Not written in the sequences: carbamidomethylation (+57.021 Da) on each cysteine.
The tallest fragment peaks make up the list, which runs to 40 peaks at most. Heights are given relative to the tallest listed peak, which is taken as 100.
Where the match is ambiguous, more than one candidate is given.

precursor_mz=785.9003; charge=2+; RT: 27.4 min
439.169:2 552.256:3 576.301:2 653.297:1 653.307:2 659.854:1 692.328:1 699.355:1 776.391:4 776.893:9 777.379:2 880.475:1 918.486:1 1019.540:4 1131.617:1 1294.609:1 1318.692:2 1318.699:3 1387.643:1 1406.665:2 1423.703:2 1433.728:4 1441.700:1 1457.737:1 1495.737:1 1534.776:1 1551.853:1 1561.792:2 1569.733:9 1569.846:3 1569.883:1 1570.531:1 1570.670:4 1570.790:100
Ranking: {"HDWITKVDDNTVK": 0.99}
Modified residues: none
Formula: C69H107N19O23
Calculated monoisotopic mass: 1569.7787 Da
Precursor error: +4.7 ppm
Bond coverage: 7 of 12
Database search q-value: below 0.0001
Residues the ladder does not order: K6-V7, D9-K13
Explained peaks: 439.17 -> b(3); 552.26 -> b(4); 576.30 -> y(5); 653.31 -> b(5); 659.85 -> y(11)^2+; 776.89 -> prec-H2O^2+; 777.38 -> prec-NH3^2+; 880.48 -> b(7); 918.49 -> y(8); 1019.54 -> y(9); 1318.70 -> y(11); 1406.67 -> b(12)-H2O; 1433.73 -> y(12); 1570.79 -> prec

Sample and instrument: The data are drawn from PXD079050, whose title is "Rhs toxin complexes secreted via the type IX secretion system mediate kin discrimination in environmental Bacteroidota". The analysed material came from Chryseobacterium nematophagum. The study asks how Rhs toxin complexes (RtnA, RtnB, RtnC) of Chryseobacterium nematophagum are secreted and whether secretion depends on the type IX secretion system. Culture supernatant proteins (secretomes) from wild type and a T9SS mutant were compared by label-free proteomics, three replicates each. Digest: trypsin. Spectrometer: timsTOF HT.